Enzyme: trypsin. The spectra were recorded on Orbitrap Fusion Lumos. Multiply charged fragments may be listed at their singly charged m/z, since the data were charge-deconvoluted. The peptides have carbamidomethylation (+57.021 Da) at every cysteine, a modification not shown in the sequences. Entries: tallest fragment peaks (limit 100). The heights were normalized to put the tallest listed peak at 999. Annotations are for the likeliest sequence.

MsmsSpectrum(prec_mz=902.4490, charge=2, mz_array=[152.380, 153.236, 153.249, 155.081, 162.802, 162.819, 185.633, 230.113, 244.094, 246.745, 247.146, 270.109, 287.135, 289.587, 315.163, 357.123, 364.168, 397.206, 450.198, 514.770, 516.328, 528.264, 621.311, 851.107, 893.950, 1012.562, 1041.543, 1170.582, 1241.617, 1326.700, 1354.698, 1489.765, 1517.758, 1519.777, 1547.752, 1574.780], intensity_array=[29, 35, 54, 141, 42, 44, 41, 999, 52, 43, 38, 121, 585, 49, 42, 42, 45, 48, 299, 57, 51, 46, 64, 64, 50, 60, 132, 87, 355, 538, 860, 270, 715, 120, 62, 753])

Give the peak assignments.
{"155.081": "int(GP)", "230.113": "y(2)", "247.146": "b(2)", "270.109": "y(3)-NH3", "287.135": "y(3)", "450.198": "y(4)", "516.328": "b(4)", "621.311": "b(11)^2", "1041.543": "b(9)", "1170.582": "b(10)", "1241.617": "b(11)", "1326.700": "a(12)", "1354.698": "b(12)", "1489.765": "a(13)", "1517.758": "b(13)", "1574.780": "b(14)"}

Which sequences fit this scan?
VFLRPSPEDEAIYGPN
Match confidence: almost certain